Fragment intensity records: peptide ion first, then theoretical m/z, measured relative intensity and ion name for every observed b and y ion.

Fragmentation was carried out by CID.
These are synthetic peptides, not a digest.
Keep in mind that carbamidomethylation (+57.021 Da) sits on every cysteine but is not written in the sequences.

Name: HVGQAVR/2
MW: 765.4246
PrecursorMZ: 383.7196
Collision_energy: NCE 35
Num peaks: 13
175.12 70 y1
237.13 431 b2
237.15 431 y4++
274.19 11 y2
294.16 12 b3
315.19 8 y6++
345.22 33 y3
422.21 21 b4
473.28 60 y4
493.25 29 b5
530.30 999 y5
592.32 62 b6
629.37 301 y6

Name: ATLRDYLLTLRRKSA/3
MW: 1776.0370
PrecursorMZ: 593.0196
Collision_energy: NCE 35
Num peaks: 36
173.09 7 b2
177.09 12 y2
221.64 1 b4++
231.15 1 y4++
279.16 15 b5++
286.18 6 b3
305.18 55 y3
309.20 8 y5++
365.74 27 y6++
416.26 54 y7++
417.23 11 b7++
442.28 85 b4
461.28 89 y4
472.80 55 y8++
473.77 44 b8++
524.30 90 b9++
557.30 999 b5
610.88 719 y10++
617.38 16 y5
658.89 139 b11++
668.39 343 y11++
720.37 140 b6
730.47 47 y6
736.94 199 b12++
746.44 34 y12++
802.98 25 y13++
831.52 25 y7
833.45 329 b7
853.51 28 y14++
944.60 6 y8
946.54 112 b8
1047.58 32 b9
1057.68 2 y9
1160.67 13 b10
1220.75 2 y10
1316.77 3 b11

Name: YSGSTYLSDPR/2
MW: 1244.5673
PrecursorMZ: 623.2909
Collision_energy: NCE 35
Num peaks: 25
175.12 6 y1
251.10 31 b2
272.17 888 y2
294.16 1 y5++
308.12 5 b3
375.69 1 y6++
387.20 37 y3
395.16 18 b4
426.22 2 y7++
469.73 2 y8++
474.23 97 y4
496.20 20 b5
498.24 8 y9++
541.76 12 y10++
587.31 146 y5
659.27 42 b6
750.38 145 y6
772.35 54 b7
851.43 94 y7
859.38 32 b8
938.46 110 y8
974.41 999 b9
995.48 132 y9
1071.46 1 b10
1082.51 25 y10

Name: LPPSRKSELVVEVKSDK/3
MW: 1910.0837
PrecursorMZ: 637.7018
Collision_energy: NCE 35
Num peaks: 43
211.14 38 b2
239.14 10 y4++
262.14 22 y2
276.17 21 b5++
288.67 4 y5++
308.20 7 b3
340.22 16 b6++
349.17 37 y3
353.19 14 y6++
395.23 10 b4
448.25 67 b8++
452.26 35 y8++
477.27 34 y4
504.80 49 b9++
508.80 50 y9++
551.33 79 b5
554.33 168 b10++
573.32 224 y10++
576.34 99 y5
603.86 101 b11++
668.39 69 b12++
679.42 35 b6
680.89 31 y12++
705.38 123 y6
717.92 54 b13++
766.46 30 b7
781.97 82 b14++
802.45 101 y14++
804.45 217 y7
825.48 77 b15++
850.98 999 y15++
883.00 288 b16++
895.50 17 b8
899.51 135 y16++
903.51 68 y8
1008.58 29 b9
1016.60 34 y9
1107.65 6 b10
1145.64 63 y10
1206.72 6 b11
1232.67 10 y11
1335.76 5 b12
1360.77 2 y12

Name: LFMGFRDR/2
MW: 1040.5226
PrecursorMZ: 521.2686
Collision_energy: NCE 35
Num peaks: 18
175.12 391 y1
261.16 227 b2
290.15 63 y2
297.16 12 y4++
325.67 52 y5++
391.19 219 y6++
392.20 59 b3
434.21 10 b7++
446.25 10 y3
449.22 15 b4
464.73 249 y7++
593.32 19 y4
596.29 12 b5
650.34 266 y5
752.39 58 b6
781.38 156 y6
867.42 999 b7
928.45 8 y7

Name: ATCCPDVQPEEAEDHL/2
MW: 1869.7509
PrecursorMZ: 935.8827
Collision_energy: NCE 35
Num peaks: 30
269.16 19 y2
333.12 22 b3
384.19 53 y3
470.21 23 y8++
493.15 120 b4
513.23 84 y4
584.27 148 y5
590.21 41 b5
641.28 32 y11++
689.81 61 y12++
705.23 122 b6
713.31 167 y6
769.83 180 y13++
804.30 584 b7
842.35 69 y7
849.84 504 y14++
870.34 135 b15++
900.36 145 y15++
939.41 94 y8
1029.41 11 b9
1067.46 544 y9
1158.46 47 b10
1166.53 202 y10
1281.56 80 y11
1287.50 83 b11
1358.54 33 b12
1378.61 999 y12
1487.58 35 b13
1538.64 130 y13
1602.60 30 b14

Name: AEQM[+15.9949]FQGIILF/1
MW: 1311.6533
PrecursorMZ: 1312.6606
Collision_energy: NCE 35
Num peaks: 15
392.25 1 y3
476.18 20 b4
505.34 1 y4
562.36 1 y5
623.25 38 b5
690.42 29 y6
751.31 88 b6
808.33 52 b7
837.49 22 y7
921.41 504 b8
984.52 15 y8
1034.50 907 b9
1112.58 51 y9
1147.58 999 b10
1241.62 1 y10

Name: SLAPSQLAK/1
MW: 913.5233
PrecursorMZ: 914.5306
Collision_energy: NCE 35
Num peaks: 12
272.16 3 b3
331.23 28 y3
369.21 7 b4
456.25 19 b5
459.29 36 y4
546.32 36 y5
584.30 58 b6
643.38 999 y6
697.39 145 b7
714.41 349 y7
768.43 104 b8
827.50 15 y8

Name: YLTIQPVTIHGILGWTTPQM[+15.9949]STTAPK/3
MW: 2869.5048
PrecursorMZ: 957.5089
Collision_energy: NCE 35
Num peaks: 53
277.15 31 b2
315.20 48 y3
376.19 13 y7++
378.20 152 b3
416.25 34 y4
440.22 24 y8++
488.74 199 y9++
491.29 82 b4
517.30 63 y5
539.27 152 y10++
583.83 82 b10++
589.79 39 y11++
604.33 86 y6
612.34 40 b11++
619.34 264 b5
668.88 23 b12++
682.83 99 y12++
716.40 159 b6
725.43 53 b13++
751.37 176 y7
753.94 60 b14++
815.47 96 b7
824.42 158 y15++
852.93 130 y16++
879.42 116 y8
897.50 311 b16++
916.51 44 b8
948.02 262 b17++
976.48 999 y9
996.55 33 b18++
1028.53 125 y19++
1029.60 137 b9
1060.58 85 b19++
1077.52 720 y10
1166.66 107 b10
1177.61 124 b21++
1178.57 553 y11
1190.62 953 y22++
1223.68 62 b11
1278.66 63 b23++
1336.76 101 b12
1354.23 81 y25++
1362.71 134 b25++
1364.65 184 y12
1421.67 180 y13
1449.85 117 b13
1506.87 79 b14
1534.76 49 y14
1647.84 4 y15
1704.86 13 y16
1793.99 39 b16
1895.04 54 b17
1992.10 8 b18

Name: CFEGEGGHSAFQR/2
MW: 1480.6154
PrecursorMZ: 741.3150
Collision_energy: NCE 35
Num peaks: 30
303.18 52 y2
308.11 148 b2
373.19 23 y6++
401.70 12 y7++
430.21 190 y8++
437.15 343 b3
450.25 285 y3
481.18 27 b9++
494.17 36 b4
521.28 300 y4
523.24 277 y10++
587.77 219 y11++
590.23 54 b11++
608.32 655 y5
623.21 117 b5
654.26 31 b12++
661.30 194 y12++
680.23 42 b6
745.37 26 y6
802.40 268 y7
859.42 999 y8
874.31 296 b8
961.35 160 b9
988.46 153 y9
1032.38 176 b10
1045.48 769 y10
1174.52 321 y11
1179.45 111 b11
1307.51 139 b12
1321.59 8 y12